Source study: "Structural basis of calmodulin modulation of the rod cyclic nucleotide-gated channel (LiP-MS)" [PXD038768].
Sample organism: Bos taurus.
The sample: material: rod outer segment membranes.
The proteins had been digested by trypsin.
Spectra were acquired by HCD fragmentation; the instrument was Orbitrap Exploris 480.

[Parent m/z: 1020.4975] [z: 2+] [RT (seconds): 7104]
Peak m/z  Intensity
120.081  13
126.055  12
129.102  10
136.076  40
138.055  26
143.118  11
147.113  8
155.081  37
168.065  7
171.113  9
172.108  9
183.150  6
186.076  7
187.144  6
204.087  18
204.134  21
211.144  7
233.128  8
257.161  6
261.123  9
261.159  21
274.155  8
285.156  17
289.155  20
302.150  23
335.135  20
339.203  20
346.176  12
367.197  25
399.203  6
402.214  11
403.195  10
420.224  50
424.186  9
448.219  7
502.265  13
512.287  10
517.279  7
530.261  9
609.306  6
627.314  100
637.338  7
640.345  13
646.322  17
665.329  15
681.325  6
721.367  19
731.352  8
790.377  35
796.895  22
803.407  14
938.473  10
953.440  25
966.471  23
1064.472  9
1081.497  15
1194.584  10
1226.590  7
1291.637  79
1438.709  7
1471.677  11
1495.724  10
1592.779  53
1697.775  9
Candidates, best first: {"GLGGYPGFPLQYYPYYGK": 0.99}
Chemical formula: C102H134N20O25 | Precursor mass error: -1.2 ppm | Share of listed intensity explained: 72% | Bonds covered: 15 of 17 | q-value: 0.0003 | Protein's organism: Bos taurus | Precursor neutral mass: 2038.980 Da | Specificity: one end was not made by the enzyme
Assignments: [(147.113, "y1"), (204.134, "y2"), (367.197, "y3"), (530.261, "y4"), (627.314, "y5"), (790.377, "y6"), (953.440, "y7"), (1081.497, "y8"), (1194.584, "y9"), (1291.637, "y10"), (646.322, "y10 2+"), (1438.709, "y11"), (1495.724, "y12"), (1592.779, "y13"), (796.895, "y13 2+"), (171.113, "b2"), (285.156, "b4"), (448.219, "b5"), (129.102, "y1-H2O"), (1064.472, "y8-NH3"), (731.352, "b8-H2O"), (143.118, "a2"), (257.161, "a4"), (420.224, "a5"), (155.081, "int. PG"), (183.150, "int. PL-CO"), (211.144, "int. PL"), (233.128, "int. YP-CO"), (261.123, "int. YP"), (302.150, "int. PGF"), (339.203, "int. PLQ"), (399.203, "int. PGFP"), (424.186, "int. YYP"), (502.265, "int. PLQY"), (512.287, "int. PGFPL"), (640.345, "int. PGFPLQ"), (665.329, "int. PLQYY"), (120.081, "imm. F"), (136.076, "imm. Y")]